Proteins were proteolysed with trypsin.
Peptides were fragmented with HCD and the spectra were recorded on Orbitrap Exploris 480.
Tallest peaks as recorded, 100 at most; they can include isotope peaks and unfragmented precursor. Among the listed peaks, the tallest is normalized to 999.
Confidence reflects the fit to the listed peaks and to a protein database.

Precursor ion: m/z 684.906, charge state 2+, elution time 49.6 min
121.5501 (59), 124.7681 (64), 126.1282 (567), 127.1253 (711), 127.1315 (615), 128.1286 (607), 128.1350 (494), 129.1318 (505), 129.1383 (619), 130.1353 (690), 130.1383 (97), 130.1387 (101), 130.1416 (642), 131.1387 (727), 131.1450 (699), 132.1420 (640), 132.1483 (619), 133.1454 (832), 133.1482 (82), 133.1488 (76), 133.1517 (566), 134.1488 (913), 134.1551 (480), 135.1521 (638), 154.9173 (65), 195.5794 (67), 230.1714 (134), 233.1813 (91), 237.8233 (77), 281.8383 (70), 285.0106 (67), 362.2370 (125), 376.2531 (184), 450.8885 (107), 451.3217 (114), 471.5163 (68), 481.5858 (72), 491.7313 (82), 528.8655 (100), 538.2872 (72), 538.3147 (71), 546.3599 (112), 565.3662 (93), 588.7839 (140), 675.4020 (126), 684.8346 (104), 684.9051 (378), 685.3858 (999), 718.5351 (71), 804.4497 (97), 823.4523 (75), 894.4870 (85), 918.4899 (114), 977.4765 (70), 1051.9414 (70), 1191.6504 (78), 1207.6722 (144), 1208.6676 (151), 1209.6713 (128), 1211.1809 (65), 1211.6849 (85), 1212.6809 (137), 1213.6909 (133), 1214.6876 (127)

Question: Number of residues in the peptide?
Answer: The peptide has 7 residues.

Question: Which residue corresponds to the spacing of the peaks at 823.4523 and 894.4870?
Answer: gap=71.0347; residue=alanine (A); residue mass=71.0371

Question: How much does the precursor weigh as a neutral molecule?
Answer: With 1.00728 as the proton mass, (m/z − 1.00728) × 2 = 1367.797 Da.

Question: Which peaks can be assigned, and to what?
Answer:
y1 +K[TMTpro]: 451.3217
y2 +N: 565.3662
y4 +EE: 823.4523
y5 +A: 894.4870
b1 +[TMTpro]-G: 362.2370
b3 +IA: 546.3599
b4 +E: 675.4020
b5 +E: 804.4497
b6 +N: 918.4899
p 2+: 684.9051
tag reporter: 126.1282
tag reporter: 127.1253
tag reporter: 127.1315
tag reporter: 128.1286
tag reporter: 128.1350
tag reporter: 129.1318
tag reporter: 129.1383
tag reporter: 130.1353
tag reporter: 130.1383
tag reporter: 130.1387
tag reporter: 130.1416
tag reporter: 131.1387
tag reporter: 131.1450
tag reporter: 132.1420
tag reporter: 132.1483
tag reporter: 133.1454
tag reporter: 133.1482
tag reporter: 133.1488
tag reporter: 133.1517
tag reporter: 134.1488
tag reporter: 134.1551
tag reporter: 135.1521

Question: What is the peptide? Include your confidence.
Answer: [TMTpro]-GIAEENK[TMTpro] (confidence 85%) or [TMTpro]-GLAEENK[TMTpro] (confidence 10%)